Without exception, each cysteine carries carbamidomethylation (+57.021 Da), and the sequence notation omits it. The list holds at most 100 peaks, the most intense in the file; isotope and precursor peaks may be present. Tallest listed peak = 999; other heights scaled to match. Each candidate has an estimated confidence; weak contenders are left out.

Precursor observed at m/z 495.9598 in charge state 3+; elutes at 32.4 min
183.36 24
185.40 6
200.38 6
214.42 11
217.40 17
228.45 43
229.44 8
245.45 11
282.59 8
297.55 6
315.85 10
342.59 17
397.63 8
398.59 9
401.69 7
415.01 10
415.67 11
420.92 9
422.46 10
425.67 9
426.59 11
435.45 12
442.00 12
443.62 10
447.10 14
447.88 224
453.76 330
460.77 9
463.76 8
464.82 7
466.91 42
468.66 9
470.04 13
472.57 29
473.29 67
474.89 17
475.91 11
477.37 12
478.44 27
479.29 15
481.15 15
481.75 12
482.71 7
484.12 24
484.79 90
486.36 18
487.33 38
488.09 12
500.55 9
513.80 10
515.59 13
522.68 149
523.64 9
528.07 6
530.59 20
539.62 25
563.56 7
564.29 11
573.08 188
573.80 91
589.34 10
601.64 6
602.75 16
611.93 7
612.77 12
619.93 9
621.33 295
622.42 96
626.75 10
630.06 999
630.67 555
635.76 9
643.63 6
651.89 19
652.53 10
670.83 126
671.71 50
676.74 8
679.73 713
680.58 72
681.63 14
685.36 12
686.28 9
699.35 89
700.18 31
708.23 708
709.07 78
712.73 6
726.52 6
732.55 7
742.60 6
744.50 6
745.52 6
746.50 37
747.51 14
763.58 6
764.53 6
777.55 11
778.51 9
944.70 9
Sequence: AGVNTVTTLVENK[Label:13C(6)]K[Label:13C(6)]
Estimated probability: 99%
Competing matches: none
PTMs: a heavy SILAC label on K13 and a heavy SILAC label on K14
Chemical formula: C51[13C]12H112N18O22
Precursor mass error: -1.7 ppm
Share of listed intensity explained: 61%
Backbone bonds with an ion: 6 of 13
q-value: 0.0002
Taxon: Homo sapiens
Observed mass: 1484.858 Da
Identified fragments:
453.76,y12+++
473.29,y8++
522.68,y9++
573.08,y10++
621.33,y11-NH3++ or y11-H2O++
630.06,y11++
670.83,y12-H2O++ or y12-NH3++
679.73,y12++
699.35,y13-H2O++ or y13-NH3++
708.23,y13++

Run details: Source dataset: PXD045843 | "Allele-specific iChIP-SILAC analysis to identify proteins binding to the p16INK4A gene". Organism(s): Homo sapiens. Proteolysis was carried out with trypsin. Data were collected with CID fragmentation on LTQ Orbitrap Velos. Fragment masses are of low resolution, good to about 0.5 m/z.